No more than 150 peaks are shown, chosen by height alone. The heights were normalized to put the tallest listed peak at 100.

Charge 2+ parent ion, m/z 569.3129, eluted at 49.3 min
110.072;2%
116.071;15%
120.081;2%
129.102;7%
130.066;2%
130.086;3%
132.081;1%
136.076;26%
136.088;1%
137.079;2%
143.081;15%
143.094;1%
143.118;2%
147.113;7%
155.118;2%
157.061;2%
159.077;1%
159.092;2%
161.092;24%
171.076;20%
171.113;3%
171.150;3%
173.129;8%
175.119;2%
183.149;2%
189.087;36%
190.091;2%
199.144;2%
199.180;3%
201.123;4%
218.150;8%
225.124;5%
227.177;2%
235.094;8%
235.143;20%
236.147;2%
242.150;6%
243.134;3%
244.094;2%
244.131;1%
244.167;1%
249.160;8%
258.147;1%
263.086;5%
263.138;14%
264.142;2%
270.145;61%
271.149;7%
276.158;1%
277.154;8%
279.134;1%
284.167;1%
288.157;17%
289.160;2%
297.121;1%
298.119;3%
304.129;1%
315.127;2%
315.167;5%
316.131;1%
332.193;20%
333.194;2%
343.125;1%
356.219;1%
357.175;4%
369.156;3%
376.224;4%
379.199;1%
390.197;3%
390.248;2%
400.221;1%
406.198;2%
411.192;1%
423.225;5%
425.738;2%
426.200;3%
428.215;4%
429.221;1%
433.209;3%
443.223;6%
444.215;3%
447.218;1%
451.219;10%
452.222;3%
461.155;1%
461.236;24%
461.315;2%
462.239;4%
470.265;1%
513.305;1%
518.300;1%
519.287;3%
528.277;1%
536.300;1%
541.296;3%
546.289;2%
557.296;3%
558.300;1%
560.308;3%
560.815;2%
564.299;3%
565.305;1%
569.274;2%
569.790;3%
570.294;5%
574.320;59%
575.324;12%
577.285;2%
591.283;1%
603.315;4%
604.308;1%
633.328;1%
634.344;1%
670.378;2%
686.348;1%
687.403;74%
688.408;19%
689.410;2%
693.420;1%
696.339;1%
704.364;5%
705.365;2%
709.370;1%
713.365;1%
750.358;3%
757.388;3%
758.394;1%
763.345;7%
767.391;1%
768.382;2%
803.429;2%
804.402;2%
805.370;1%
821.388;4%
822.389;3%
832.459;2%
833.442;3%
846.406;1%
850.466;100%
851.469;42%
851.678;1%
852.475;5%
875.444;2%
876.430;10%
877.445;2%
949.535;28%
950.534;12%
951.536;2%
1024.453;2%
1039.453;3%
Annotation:
147.11	y1 +K
218.15	y2 +A
332.19	y3 +N
461.24	y4 +E
574.32	y5 +I
687.40	y6 +I
850.47	y7 +Y
425.74	y7++
949.54	y8 +V
189.09	b2 +ST
288.16	b3 +V
451.22	b4 +Y
564.30	b5 +I
129.10	y1-H2O
130.09	y1-NH3
201.12	y2-NH3
315.17	y3-NH3
443.22	y4-H2O
557.30	y5-NH3
670.38	y6-NH3
832.46	y7-H2O
833.44	y7-NH3
171.08	b2-H2O
270.15	b3-H2O
433.21	b4-H2O
546.29	b5-H2O
161.09	a2
423.23	a4
560.31	prec-H2O++
199.18	internal II-CO
225.12	internal IE-H2O
227.18	internal II
235.14	internal VY-CO
243.13	internal IE
244.09	internal EN
249.16	internal YI-CO
263.14	internal VY
277.15	internal YI
356.22	internal IIE
357.18	internal IEN
376.22	internal VYI
428.22	internal IENA
136.08	immonium Y
137.08	immonium Y isotope
190.09	b2 isotope
236.15	internal VY-CO isotope
264.14	internal VY isotope
271.15	b3-H2O isotope
289.16	b3 isotope
333.19	y3 isotope
429.22	internal IENA isotope
452.22	b4 isotope
462.24	y4 isotope
558.30	y5-NH3 isotope
560.82	prec-H2O++ isotope
565.31	b5 isotope
575.32	y5 isotope
688.41	y6 isotope
689.41	y6 2nd isotope
851.47	y7 isotope
852.48	y7 2nd isotope
950.53	y8 isotope
951.54	y8 2nd isotope
Proposed sequence: STVYIIENAK
Match probability: 99%
Precursor mass error: +3.1 ppm | Cleavages seen: 8 of 9 | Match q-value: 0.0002 | Taxon: Rattus norvegicus | Precursor neutral mass: 1136.611 Da

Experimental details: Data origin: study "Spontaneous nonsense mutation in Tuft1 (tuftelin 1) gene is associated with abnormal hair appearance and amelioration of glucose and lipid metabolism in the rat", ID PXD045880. Sample origin: Rattus norvegicus. The sample: strain: BXH6 recombinant inbred; material: liver; genotype: wild type. The proteins had been digested by trypsin. Fragmentation by HCD; spectra measured on Orbitrap Exploris 480.